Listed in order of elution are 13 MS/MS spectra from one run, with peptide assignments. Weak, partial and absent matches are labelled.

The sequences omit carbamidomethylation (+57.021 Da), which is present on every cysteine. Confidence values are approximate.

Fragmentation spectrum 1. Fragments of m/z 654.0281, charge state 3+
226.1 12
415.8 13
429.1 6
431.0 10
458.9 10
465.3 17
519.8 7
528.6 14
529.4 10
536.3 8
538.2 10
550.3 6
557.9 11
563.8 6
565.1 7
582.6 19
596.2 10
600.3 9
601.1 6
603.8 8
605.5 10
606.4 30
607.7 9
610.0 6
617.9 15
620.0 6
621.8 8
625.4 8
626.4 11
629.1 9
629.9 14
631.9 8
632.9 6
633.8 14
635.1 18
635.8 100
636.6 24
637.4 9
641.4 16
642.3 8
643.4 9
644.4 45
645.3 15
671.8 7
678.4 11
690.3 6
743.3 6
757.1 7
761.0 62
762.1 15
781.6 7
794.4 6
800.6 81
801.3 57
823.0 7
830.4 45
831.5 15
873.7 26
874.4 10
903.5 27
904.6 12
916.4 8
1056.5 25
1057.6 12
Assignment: AAAPKPAAPKPEPAAATSAGGK isolated at M+1 (0.85)
Protein: RRM domain-containing protein (CHLRE_10g466450v5, A0A2K3DC97)
Fragment ions: 761.0 = y17 2+, 830.4 = y10, 606.4 = y20 3+, 903.5 = b10, 873.7 = y19 2+, 1056.5 = y12, 641.4 = y14 2+, 831.5 = y10 iso1, 528.6 = y12 2+, 415.8 = y10 2+, 904.6 = b10 iso1, 1057.6 = y12 iso1, 678.4 = b8, 536.3 = b6, 519.8 = y12-H2O 2+

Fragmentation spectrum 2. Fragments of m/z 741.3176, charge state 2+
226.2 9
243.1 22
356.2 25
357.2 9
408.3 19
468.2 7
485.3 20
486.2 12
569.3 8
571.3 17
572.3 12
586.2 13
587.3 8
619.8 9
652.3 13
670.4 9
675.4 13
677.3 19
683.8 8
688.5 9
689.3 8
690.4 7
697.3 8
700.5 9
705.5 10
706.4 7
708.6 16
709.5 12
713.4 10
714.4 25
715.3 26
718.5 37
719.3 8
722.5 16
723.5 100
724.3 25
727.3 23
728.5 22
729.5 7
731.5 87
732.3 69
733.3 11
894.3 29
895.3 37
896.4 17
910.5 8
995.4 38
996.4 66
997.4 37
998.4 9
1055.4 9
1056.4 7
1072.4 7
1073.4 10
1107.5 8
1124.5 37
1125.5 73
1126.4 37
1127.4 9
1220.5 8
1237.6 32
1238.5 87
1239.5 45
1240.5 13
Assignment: NQLETYCYNM(+15.99)K isolated at M+2 (0.98)
Fragment ions: 731.5 = precursor-H2O 2+, 995.4 = y7, 1124.5 = y8, 1237.6 = y9, 894.3 = y6, 356.2 = b3, 243.1 = b2, 485.3 = b4, 408.3 = y3, 571.3 = y4, 586.2 = b5, 1055.4 = b8-NH3, 357.2 = b3 iso1, 226.2 = b2-NH3, 569.3 = b5-NH3, 1107.5 = y8-NH3, 1220.5 = y9-NH3, 1056.4 = b8-NH3 iso1, 1072.4 = b8, 468.2 = b4-NH3

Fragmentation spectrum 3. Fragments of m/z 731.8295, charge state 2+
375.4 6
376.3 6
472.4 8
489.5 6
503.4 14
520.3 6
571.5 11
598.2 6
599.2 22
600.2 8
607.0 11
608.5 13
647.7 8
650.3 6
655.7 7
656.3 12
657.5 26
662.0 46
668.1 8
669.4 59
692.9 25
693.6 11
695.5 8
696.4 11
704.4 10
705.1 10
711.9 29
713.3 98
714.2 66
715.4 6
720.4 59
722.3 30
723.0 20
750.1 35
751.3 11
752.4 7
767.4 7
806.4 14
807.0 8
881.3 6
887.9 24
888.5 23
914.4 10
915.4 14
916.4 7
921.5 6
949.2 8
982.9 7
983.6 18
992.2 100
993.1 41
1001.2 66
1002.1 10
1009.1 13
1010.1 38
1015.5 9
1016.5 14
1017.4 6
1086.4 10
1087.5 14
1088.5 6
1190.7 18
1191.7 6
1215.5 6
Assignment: FVQATYDEMSGGR isolated at M+2 (0.50)
Fragment ions: 657.5 = y12 2+, 914.4 = y8, 1086.4 = y10, 1015.5 = y9, 375.4 = b3

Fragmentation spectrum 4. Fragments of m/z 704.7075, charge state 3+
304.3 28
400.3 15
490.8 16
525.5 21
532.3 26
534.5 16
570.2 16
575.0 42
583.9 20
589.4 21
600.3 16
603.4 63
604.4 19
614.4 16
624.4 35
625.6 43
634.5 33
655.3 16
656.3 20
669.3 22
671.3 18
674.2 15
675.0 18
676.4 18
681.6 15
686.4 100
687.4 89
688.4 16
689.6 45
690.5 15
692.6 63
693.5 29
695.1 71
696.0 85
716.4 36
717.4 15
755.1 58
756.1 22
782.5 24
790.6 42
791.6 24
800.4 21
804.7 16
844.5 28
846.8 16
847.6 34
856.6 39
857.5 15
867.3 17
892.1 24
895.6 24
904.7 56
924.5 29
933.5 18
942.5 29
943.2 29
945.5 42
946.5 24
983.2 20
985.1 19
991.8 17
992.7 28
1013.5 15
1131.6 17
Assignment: KVGDLTGHTASVTQIALDER isolated at M+1 (0.99)
Protein: EF-hand domain-containing protein (CHLRE_13g562800v5, A0A2K3CZ36)
Fragment ions: 603.4 = y5, 755.1 = b15 2+, 904.7 = b18 2+, 689.6 = b14-H2O 2+, 625.6 = b13-H2O 2+, 790.6 = b16 2+, 575.0 = b12-H2O 2+, 945.5 = y8, 856.6 = y16 2+, 716.4 = y6, 634.5 = b13 2+, 942.5 = y18 2+, 304.3 = y2, 844.5 = y7, 532.3 = y4, 946.5 = y8 iso1, 895.6 = b18-H2O 2+, 800.4 = y15 2+, 525.5 = b11-H2O 2+, 583.9 = b12 2+, 604.4 = y5 iso1, 671.3 = b7, 1131.6 = y10, 534.5 = b11 2+, 490.8 = b10 2+, 614.4 = b6, 717.4 = y6 iso1, 400.3 = b4

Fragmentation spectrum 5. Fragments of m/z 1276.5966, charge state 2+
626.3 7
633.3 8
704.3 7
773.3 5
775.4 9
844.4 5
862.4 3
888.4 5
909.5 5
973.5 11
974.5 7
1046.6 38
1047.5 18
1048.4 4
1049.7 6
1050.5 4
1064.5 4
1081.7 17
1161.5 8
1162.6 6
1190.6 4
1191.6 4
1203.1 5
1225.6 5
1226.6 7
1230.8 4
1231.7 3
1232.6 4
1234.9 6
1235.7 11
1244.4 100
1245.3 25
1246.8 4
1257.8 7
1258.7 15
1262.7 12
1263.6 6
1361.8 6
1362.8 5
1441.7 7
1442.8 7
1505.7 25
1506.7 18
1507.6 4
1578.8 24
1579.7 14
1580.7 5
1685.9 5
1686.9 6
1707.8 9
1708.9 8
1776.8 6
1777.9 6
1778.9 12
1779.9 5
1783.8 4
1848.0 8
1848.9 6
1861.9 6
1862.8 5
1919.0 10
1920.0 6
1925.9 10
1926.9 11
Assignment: FLEHVM(+15.99)AEGCVTDGTLAASEAQAK isolated at M+1 (0.99)
Protein: FAD-binding PCMH-type domain-containing protein (CHLRE_08g370550v5, A0A2K3DH85)
Fragment ions: 1046.6 = y11, 1505.7 = b13, 1578.8 = y16, 1506.7 = b13 iso1, 1047.5 = y11 iso1, 1081.7 = y21 2+, 1579.7 = y16 iso1, 1262.7 = y13, 1778.9 = y18, 973.5 = b8, 1926.9 = y19 iso1, 1919.0 = b18, 1925.9 = y19, 775.4 = y8, 1707.8 = y17, 1848.0 = b17, 1161.5 = y12, 633.3 = y6, 1708.9 = y17 iso1, 626.3 = b5, 704.3 = y7, 974.5 = b8 iso1, 1776.8 = b16, 1848.9 = b17 iso1, 1361.8 = y14, 1920.0 = b18 iso1, 1777.9 = b16 iso1, 1263.6 = y13 iso1, 1779.9 = y18 iso1, 1362.8 = y14 iso1, 773.3 = b6, 844.4 = b7, 888.4 = y9, 1190.6 = b10, 1191.6 = b10 iso1

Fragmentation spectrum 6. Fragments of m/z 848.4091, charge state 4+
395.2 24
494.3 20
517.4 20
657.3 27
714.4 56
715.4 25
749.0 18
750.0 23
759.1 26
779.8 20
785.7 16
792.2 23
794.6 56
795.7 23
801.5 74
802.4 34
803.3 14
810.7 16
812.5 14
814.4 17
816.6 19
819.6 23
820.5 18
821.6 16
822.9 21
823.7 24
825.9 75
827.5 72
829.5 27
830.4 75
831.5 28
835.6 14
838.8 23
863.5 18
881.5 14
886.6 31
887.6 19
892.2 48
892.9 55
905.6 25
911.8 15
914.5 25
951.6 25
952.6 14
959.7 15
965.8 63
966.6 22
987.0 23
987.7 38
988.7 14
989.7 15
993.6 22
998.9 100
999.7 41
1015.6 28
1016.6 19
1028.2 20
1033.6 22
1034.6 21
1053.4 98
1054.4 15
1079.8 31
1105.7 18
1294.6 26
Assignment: LHTHMATLQPEEGAAGGAEAGQSQTLSGYVYGR isolated at M+3 (0.98)
Protein: Nucleoporin Nup133/Nup155-like N-terminal domain-containing protein (CHLRE_12g521750v5, A0A2K3D472)
Fragment ions: 998.9 = b30 3+, 801.5 = y7, 965.8 = b29 3+, 794.6 = b15 2+, 714.4 = y6, 892.2 = b27 3+ or y18-H2O 2+, 802.4 = y7 iso1, 1079.8 = b22 2+, 657.3 = y5, 759.1 = b14 2+, 715.4 = y6 iso1, 914.5 = y8, 905.6 = b8, 951.6 = b19 2+, 395.2 = y3, 987.0 = b20 2+, 1033.6 = b9, 517.4 = b9 2+, 494.3 = y4, 863.5 = b26 3+ or y17-H2O 2+

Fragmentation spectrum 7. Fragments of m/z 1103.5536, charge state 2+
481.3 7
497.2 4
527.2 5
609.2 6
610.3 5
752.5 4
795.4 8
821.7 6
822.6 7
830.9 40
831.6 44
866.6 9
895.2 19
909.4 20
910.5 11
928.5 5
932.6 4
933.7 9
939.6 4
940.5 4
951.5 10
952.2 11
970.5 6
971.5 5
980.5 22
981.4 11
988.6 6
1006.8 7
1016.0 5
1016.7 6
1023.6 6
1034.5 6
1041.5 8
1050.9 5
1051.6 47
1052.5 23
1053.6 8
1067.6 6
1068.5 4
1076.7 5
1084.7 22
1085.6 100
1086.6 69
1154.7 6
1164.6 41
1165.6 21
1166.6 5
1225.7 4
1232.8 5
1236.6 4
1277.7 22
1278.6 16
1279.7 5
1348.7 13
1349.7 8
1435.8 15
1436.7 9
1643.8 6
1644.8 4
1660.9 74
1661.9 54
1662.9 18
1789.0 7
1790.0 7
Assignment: SSELGAPQSAIIAANWKCSSK isolated at M+1 (0.99)
Protein: Fe-assimilating protein 1 (h43, Q9LD42)
Fragment ions: 1660.9 = y15, 1661.9 = y15 iso1, 1051.6 = y9, 1164.6 = y10, 830.9 = y15 2+, 1052.5 = y9 iso1, 1277.7 = y11, 980.5 = y8, 1165.6 = y10 iso1, 909.4 = y7, 895.2 = y17 2+, 1435.8 = y13, 1348.7 = y12, 981.4 = y8 iso1, 951.5 = y18 2+, 866.6 = y16 2+, 1436.7 = y13 iso1, 795.4 = y6, 1041.5 = b11, 1349.7 = y12 iso1, 481.3 = y4, 1790.0 = y17 iso1, 1789.0 = y17, 609.2 = y5, 1023.6 = b11-H2O, 1643.8 = y15-NH3, 1154.7 = b12, 1034.5 = y9-NH3, 928.5 = b10, 527.2 = b6-H2O, 1016.0 = y19 2+, 752.5 = b8-H2O, 1644.8 = y15-NH3 iso1, 1225.7 = b13

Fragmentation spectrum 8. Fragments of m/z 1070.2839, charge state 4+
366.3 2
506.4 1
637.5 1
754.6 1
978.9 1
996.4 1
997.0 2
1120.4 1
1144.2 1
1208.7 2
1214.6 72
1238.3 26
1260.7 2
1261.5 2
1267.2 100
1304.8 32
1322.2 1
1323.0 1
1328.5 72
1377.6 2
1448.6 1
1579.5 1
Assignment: FFAISAPLATVFDNTGKDTVVQFSVKHEQDLDCGGGYIK isolated at M+3 (0.55)
Fragment ions: 1208.7 = y11-NH3, 366.3 = b3, 637.5 = b6

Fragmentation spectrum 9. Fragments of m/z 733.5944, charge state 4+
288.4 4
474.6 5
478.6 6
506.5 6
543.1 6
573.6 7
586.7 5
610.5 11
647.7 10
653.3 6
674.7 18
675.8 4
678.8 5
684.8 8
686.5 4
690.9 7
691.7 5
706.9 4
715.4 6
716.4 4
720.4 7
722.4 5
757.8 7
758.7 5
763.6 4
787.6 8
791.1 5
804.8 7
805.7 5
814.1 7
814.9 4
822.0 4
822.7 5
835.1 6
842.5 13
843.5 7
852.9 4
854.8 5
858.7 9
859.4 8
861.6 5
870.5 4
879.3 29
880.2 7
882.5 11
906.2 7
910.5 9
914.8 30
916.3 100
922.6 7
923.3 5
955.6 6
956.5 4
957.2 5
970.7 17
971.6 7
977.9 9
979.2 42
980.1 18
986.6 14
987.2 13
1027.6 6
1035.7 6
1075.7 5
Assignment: ALTAAMDWLEANQM(+15.99)AEVEEFEHHLK isolated at M+2 (0.75) or ALTAAMDWLEAN(+0.98)QM(+15.99)AEVEEFEHHLK isolated at M+1 (0.05)
Fragment ions for the first candidate: 979.2 = y16 2+, 914.8 = y15 2+, 879.3 = y14 2+, 987.2 = b18-H2O 2+, 842.5 = b8-H2O, 858.7 = y21 3+, 843.5 = b8-H2O iso1, 757.8 = y12 2+, 1035.7 = y17 2+, 822.0 = y13 2+

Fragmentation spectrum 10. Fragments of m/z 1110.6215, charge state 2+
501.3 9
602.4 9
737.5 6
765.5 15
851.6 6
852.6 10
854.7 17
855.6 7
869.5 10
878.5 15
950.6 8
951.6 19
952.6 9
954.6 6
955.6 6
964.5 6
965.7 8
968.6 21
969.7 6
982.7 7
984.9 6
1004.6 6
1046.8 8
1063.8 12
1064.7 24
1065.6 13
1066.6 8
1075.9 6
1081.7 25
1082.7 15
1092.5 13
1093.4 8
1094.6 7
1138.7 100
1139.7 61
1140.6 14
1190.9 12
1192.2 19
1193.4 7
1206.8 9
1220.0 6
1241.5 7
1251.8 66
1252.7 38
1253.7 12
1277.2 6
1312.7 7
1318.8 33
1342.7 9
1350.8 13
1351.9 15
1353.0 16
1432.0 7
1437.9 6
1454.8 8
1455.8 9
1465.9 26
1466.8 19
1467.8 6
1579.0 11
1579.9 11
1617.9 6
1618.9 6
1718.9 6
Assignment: VLVNNTLDVLPYIYTPTVGK isolated at M+1 (0.99)
Protein: Malic enzyme (CHLRE_14g629700v5, A0A2K3CYK2)
Fragment ions: 1138.7 = y10, 1251.8 = y11, 1139.7 = y10 iso1, 1252.7 = y11 iso1, 1465.9 = y13, 1081.7 = b10, 1064.7 = b10-NH3, 968.6 = b9, 951.6 = b9-NH3, 1466.8 = y13 iso1, 765.5 = y7, 1082.7 = b10 iso1, 878.5 = y8, 1065.6 = b10-NH3 iso1, 1350.8 = y12, 1579.0 = y14, 1579.9 = y14 iso1, 869.5 = b8, 852.6 = b8-NH3, 952.6 = b9-NH3 iso1, 602.4 = y6, 501.3 = y5, 950.6 = b9-H2O, 1454.8 = b13, 1618.9 = b14 iso1, 1617.9 = b14, 969.7 = b9 iso1, 954.6 = y17 2+, 851.6 = b8-H2O, 1718.9 = b15, 737.5 = b7-NH3, 1437.9 = b13-NH3

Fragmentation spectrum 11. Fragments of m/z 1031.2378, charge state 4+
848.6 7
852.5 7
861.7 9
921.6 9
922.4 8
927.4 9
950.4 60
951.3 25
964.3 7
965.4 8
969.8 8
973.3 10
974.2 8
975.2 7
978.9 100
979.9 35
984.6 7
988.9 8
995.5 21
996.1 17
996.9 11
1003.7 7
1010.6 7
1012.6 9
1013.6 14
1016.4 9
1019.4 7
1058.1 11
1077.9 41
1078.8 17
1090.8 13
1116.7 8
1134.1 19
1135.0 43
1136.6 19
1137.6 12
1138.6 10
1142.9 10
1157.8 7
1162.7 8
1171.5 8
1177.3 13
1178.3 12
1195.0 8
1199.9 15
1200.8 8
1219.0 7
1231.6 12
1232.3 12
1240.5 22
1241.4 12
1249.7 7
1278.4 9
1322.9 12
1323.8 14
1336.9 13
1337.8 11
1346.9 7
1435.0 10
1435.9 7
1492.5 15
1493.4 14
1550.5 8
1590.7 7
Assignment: QDALYEMVADPEIDMMIVVGGFNSSNTSHLQEIAEHK isolated at M+3 (0.75)
Fragment ions: 978.9 = y18 2+, 950.4 = b8, 1077.9 = y20 2+, 951.3 = b8 iso1, 1136.6 = b10, 1134.1 = y21 2+ or y31 3+, 1492.5 = y27 2+, 1199.9 = y22 2+, 1322.9 = y24 2+, 1137.6 = b10 iso1, 1231.6 = y33 3+, 921.6 = y16 2+, 1590.7 = b14

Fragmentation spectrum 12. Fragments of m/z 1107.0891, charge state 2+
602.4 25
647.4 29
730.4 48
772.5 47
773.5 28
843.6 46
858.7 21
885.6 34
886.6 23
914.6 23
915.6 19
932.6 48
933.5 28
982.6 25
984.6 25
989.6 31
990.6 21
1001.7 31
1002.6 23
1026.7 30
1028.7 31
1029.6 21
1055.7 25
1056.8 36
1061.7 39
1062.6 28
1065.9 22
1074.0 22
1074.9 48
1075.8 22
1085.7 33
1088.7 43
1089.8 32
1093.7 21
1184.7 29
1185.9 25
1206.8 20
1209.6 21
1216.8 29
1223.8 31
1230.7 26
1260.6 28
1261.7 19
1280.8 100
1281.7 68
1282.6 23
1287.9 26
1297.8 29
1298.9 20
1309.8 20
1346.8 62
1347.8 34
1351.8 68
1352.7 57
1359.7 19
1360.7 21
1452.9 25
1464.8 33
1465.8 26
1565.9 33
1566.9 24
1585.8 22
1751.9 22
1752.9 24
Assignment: LADDTAGGDVLQAVLGLAGAVER isolated at M+2 (0.70)
Fragment ions: 772.5 = y8, 885.6 = y9, 1028.7 = b11, 773.5 = y8 iso1, 1055.7 = y11, 602.4 = y6, 984.6 = y10, 886.6 = y9 iso1, 1029.6 = b11 iso1, 1209.6 = b13-H2O, 1309.8 = b14-NH3

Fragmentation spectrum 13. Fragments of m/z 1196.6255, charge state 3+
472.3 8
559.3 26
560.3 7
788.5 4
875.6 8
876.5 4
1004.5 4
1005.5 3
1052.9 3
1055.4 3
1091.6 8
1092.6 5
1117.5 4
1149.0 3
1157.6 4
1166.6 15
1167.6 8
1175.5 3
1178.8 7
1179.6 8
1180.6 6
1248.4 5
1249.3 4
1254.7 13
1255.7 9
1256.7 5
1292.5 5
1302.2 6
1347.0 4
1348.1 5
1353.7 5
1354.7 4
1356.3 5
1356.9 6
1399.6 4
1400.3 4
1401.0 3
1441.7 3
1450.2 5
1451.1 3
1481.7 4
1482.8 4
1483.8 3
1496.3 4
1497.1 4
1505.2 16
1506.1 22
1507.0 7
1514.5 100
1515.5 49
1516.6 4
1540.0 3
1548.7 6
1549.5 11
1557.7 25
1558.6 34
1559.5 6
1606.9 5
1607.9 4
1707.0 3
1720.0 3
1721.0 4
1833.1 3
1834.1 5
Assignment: SLQDALQ(+0.98)TLLAHTTLLLGDVQVYSESTQSPEAR isolated at M+2 (0.40) or SLQ(+0.98)DALQTLLAHTTLLLGDVQVYSESTQSPEAR isolated at M+2 (0.35) or SLQDALQTLLAHTTLLLGDVQ(+0.98)VYSESTQSPEAR isolated at M+2 (0.10) or SLQDALQTLLAHTTLLLGDVQVYSESTQSPEAR isolated at M+3 (0.05)
Protein: Calponin-homology (CH) domain-containing protein (CHLRE_17g720500v5, A0A2K3CQA4)
Fragment ions for the first candidate: 1514.5 = b28 2+, 559.3 = y5, 1557.7 = b29 2+, 1506.1 = b28-NH3 2+, 1505.2 = b28-H2O 2+, 1166.6 = b22 2+, 1254.7 = y11, 1255.7 = y11 iso1, 1091.6 = y10, 472.3 = y4, 875.6 = y8, 560.3 = y5 iso1, 1248.4 = b23 2+, 1834.1 = b17, 1092.6 = y10 iso1, 1353.7 = y12, 1354.7 = y12 iso1, 1482.8 = y13 iso1, 1721.0 = b16, 788.5 = y7, 1481.7 = y13, 1004.5 = y9, 876.5 = y8 iso1

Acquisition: The sample is from Chlamydomonas reinhardtii. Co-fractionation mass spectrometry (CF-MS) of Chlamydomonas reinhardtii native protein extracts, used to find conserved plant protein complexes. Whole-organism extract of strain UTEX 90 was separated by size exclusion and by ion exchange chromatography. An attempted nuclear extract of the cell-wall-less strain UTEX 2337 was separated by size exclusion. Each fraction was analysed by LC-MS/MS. Experimental condition: run type: fraction series; material: whole cells; fraction: 50. Proteins were proteolysed with trypsin. The spectra were recorded with CID fragmentation. Fragment m/z values are accurate only to about 0.5.